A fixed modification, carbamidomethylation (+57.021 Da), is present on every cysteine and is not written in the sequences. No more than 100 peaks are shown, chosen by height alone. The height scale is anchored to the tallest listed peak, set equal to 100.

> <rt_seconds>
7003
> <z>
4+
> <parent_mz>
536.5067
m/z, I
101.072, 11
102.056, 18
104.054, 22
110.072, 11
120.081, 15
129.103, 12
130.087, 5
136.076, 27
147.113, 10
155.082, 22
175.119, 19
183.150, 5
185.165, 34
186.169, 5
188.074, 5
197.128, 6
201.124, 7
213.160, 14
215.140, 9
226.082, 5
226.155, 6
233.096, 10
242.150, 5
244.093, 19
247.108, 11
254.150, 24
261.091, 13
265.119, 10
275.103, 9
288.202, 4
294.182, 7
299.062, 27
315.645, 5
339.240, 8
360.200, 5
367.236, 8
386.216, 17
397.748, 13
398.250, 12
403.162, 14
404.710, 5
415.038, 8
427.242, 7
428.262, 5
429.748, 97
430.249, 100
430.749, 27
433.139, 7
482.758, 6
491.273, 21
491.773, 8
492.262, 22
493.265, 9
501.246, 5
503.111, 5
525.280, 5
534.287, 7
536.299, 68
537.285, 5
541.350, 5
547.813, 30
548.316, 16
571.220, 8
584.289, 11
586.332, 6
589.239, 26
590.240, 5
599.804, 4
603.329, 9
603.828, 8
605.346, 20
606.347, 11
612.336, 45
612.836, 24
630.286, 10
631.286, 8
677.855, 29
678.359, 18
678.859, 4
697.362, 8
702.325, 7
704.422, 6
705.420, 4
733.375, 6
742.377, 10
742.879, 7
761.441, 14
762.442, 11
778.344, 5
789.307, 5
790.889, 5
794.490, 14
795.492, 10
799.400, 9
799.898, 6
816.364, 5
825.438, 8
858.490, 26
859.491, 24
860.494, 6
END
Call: no reliable match
Neutral mass: 2141.998 Da

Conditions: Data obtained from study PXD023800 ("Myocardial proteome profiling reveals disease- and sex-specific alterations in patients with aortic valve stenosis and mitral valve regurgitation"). Sample: Homo sapiens. Sample details: run type: pooled QC; method: Q Exactive HF-X, label-free data-dependent acquisition, unfractionated. Digestion enzyme: trypsin. Fragmented using HCD.